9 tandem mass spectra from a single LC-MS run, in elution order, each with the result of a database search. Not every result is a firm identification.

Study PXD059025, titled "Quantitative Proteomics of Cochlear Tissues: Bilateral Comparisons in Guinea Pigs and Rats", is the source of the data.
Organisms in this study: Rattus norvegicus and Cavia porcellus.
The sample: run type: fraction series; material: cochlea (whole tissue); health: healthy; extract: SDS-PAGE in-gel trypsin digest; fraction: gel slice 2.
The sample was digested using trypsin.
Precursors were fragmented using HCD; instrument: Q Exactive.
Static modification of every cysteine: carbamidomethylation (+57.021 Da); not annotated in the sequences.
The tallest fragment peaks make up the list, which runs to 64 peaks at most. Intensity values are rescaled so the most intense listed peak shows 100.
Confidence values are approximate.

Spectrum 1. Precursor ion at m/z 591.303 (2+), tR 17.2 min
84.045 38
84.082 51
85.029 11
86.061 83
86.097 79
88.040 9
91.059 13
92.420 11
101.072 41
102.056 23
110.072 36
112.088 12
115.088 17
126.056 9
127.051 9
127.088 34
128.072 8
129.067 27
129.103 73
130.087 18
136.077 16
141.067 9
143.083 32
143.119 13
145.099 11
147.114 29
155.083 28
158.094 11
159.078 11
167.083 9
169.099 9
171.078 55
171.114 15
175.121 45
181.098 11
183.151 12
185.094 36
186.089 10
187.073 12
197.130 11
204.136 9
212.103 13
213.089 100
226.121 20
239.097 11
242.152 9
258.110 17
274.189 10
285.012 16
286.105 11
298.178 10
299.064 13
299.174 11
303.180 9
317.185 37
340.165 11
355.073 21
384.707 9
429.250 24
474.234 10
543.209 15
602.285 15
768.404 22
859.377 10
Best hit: GDLGAPQNPNAK, fairly high
Annotation:
84.045  Q-17 immonium
84.082  K-17 immonium
86.097  L/I immonium
88.040  D immonium
101.072  Q immonium
129.103  y(1)-18
130.087  y(1)-17
147.114  y(1)
384.707  y(7)^2+
429.250  y(4)
768.404  y(7)

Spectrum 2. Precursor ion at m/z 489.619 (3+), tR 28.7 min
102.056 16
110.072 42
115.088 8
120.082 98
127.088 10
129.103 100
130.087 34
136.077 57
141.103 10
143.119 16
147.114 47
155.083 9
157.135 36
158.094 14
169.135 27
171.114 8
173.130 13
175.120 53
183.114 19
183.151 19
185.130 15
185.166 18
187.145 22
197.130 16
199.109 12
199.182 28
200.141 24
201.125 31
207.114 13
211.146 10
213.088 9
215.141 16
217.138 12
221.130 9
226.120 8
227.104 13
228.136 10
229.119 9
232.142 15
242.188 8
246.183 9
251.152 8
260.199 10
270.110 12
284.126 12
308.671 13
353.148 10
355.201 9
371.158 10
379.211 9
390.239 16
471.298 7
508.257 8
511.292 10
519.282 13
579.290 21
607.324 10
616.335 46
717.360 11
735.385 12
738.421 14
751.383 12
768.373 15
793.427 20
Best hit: LKGPDINLPEGSVK, high
Annotation:
102.056  E immonium
129.103  y(1)-18
130.087  y(1)-17
141.103  b(3)-18^2+
147.114  y(1)
242.188  b(2)
246.183  y(2)
308.671  y(6)^2+
390.239  y(4)
511.292  b(5)
519.282  y(5)
616.335  y(6)
738.421  b(7)
Probably mixed in: LMQVEFGR (2+), giving y(1) 175.120, y(2) 232.142, y(3) 379.211, y(4) 508.257, y(5) 607.324, y(6) 735.385

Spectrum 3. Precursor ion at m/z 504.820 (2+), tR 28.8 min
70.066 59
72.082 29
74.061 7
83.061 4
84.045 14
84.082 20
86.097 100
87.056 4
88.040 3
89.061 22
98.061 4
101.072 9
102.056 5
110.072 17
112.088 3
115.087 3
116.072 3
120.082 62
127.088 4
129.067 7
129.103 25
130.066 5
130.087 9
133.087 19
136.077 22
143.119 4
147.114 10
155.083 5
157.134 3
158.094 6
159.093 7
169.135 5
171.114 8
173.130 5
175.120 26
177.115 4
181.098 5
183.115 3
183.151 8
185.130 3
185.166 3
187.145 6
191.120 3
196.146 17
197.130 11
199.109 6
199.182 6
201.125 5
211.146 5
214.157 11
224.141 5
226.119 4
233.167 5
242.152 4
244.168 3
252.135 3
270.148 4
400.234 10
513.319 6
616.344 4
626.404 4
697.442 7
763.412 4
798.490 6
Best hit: LPTAIIPQR, high
Annotation:
70.066  P immonium
74.061  T immonium
84.045  Q-17 immonium
86.097  L/I immonium
101.072  Q immonium
112.088  R-17 immonium
158.094  y(1)-17
175.120  y(1)
183.151  a(2)
211.146  b(2)
252.135  int. PTA-18
270.148  int. PTA
400.234  y(3)
513.319  y(4)
626.404  y(5)
697.442  y(6)
798.490  y(7)

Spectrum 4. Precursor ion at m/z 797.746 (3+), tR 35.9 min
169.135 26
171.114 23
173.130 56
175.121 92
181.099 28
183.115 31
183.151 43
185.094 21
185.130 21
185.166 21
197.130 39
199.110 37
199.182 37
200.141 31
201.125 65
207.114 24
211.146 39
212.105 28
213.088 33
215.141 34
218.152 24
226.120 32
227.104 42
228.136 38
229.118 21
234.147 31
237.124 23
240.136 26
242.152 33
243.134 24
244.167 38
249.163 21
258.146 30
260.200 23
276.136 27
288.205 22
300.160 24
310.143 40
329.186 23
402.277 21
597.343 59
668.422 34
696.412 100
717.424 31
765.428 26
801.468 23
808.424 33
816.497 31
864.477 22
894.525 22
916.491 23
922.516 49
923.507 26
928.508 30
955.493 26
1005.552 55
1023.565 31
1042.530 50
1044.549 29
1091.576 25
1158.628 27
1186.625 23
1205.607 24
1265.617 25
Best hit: LRPTEVPETYYSFNYEALAK, high
Annotation:
175.121  b(3)-18^2+
200.141  y(2)-18
201.125  y(2)-17
218.152  y(2)
402.277  y(4)
597.343  b(5)
668.422  a(6)
696.412  b(6)
808.424  y(7)
922.516  b(8)
955.493  y(8)
1005.552  b(9)-18
1023.565  b(9)
1042.530  y(9)
1158.628  a(10)
1186.625  b(10)
1205.607  y(10)

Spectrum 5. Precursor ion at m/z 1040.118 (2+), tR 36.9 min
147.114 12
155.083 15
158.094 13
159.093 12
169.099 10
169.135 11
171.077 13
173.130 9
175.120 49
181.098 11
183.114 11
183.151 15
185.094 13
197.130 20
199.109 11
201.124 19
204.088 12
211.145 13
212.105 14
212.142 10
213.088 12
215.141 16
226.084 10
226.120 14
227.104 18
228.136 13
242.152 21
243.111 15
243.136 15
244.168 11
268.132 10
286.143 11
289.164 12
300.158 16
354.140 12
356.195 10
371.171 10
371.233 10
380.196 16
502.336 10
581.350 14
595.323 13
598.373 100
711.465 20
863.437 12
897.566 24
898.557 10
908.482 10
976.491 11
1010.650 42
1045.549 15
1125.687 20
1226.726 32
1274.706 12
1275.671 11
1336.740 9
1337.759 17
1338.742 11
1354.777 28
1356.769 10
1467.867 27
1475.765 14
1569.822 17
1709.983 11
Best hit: KIQNQLQTDLSVIPVINR, high
Annotation:
158.094  y(1)-17
175.120  y(1)
289.164  y(2)
356.195  int. IQN
371.171  int. QNQ
581.350  y(5)-17
595.323  b(5)-17
598.373  y(5)
711.465  y(6)
897.566  y(8)
1010.650  y(9)
1125.687  y(10)
1226.726  y(11)
1336.740  y(12)-18
1337.759  y(12)-17
1354.777  y(12)
1467.867  y(13)
1709.983  y(15)

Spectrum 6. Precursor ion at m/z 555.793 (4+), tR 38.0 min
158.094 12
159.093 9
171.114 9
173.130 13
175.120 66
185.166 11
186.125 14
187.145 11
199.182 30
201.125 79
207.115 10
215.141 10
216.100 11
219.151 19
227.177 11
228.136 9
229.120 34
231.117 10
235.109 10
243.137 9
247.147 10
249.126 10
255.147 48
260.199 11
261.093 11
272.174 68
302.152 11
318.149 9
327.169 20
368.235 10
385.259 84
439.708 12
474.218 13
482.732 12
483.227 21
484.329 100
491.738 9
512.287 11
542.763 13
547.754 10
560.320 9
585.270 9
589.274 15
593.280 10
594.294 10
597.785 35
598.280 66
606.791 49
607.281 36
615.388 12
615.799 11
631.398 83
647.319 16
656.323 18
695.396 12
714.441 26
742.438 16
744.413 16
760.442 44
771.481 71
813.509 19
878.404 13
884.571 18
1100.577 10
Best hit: QSGVKEEHSFTVMEFVLPR, high
Annotation:
158.094  y(1)-17
173.130  int. TV-28
175.120  y(1)
201.125  int. TV
207.115  int. SF-28
216.100  b(2)
219.151  int. FV-28
231.117  int. VM
235.109  int. SF
247.147  int. FV
249.126  int. FT
255.147  y(2)-17
261.093  int. ME
272.174  y(2)
368.235  y(3)-17
385.259  y(3)
439.708  b(8)-17^2+
482.732  b(9)-18^2+
483.227  b(9)-17^2+
484.329  y(4)
491.738  b(9)^2+
606.791  b(11)-18^2+
607.281  b(11)-17^2+
615.799  b(11)^2+
631.398  y(5)
656.323  b(12)-18^2+
742.438  y(6)-18
760.442  y(6)
878.404  b(8)-17

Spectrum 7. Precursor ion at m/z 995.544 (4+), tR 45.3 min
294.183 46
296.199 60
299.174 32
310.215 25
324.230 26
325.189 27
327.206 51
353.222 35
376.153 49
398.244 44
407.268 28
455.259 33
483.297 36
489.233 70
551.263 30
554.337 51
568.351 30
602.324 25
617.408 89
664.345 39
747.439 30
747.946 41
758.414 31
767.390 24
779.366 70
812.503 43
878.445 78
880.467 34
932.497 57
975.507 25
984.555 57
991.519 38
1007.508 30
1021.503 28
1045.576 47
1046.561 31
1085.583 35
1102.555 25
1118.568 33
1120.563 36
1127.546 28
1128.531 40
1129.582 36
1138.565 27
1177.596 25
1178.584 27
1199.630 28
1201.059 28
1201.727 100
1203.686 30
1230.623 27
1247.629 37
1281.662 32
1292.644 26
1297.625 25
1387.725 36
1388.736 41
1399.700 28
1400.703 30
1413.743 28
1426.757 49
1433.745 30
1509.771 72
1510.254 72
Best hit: AIAIAAGVPVVPGTNSPINSLHEAHEFSNTYGFPIIFK, low
Annotation:
294.183  y(2)
407.268  y(3)
568.351  b(7)
617.408  y(5)
747.439  y(6)-17
984.555  y(8)
1085.583  y(9)
1199.630  y(10)
1433.745  y(12)

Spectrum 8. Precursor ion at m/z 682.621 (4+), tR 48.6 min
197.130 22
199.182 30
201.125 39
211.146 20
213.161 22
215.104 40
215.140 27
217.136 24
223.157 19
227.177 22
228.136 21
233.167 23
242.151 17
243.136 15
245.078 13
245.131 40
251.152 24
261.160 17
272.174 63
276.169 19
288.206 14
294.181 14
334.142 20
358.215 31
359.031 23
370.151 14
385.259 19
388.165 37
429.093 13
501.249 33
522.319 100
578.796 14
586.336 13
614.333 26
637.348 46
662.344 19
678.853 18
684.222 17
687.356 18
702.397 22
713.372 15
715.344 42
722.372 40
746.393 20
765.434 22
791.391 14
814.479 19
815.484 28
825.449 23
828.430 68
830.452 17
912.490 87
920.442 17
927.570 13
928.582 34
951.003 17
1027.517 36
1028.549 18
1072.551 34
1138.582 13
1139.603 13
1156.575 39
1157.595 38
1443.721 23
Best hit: DVLSYHIPFLVSSIEDFKDHIPR, high
Annotation:
201.125  int. LS
211.146  int. IP
213.161  int. VL
215.104  b(2)
215.140  int. IE-28
217.136  int. PF-28
223.157  int. HI-28
233.167  int. FL-28
243.136  int. IE
245.078  int. ED
245.131  int. PF
251.152  int. HI
261.160  int. FL
272.174  y(2)
358.215  int. IPF
370.151  int. SYH-18
385.259  y(3)
388.165  int. SYH
501.249  int. LSYH
522.319  y(4)
578.796  y(9)^2+
637.348  y(5)
678.853  y(11)^2+
713.372  y(12)-18^2+
715.344  b(6)
722.372  y(12)^2+
765.434  y(6)
828.430  b(7)
1027.517  y(8)
1072.551  b(9)
1138.582  y(9)-18
1156.575  y(9)
1443.721  y(12)

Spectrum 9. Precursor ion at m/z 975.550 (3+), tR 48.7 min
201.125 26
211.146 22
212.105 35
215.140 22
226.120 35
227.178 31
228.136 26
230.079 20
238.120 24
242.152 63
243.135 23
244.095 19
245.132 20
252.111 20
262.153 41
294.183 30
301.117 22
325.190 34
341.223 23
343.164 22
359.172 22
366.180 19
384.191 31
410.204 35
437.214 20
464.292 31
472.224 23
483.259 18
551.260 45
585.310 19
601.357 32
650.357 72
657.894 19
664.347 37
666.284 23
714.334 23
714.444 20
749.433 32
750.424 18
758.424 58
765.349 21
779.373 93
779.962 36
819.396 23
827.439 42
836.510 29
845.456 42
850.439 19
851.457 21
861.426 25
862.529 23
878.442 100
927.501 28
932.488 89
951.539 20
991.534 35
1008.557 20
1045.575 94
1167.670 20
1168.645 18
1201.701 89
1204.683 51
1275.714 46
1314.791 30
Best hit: IQVPQVM(+15.99)LELPGTQVAGGDLLVGEGIFK, fairly high
Annotation:
242.152  b(2)
294.183  y(2)
341.223  b(3)
464.292  y(4)
650.357  y(6)
749.433  y(7)
927.501  y(19)-17^2+
991.534  y(20)-18^2+
1167.670  b(10)
1204.683  y(12)
1275.714  y(13)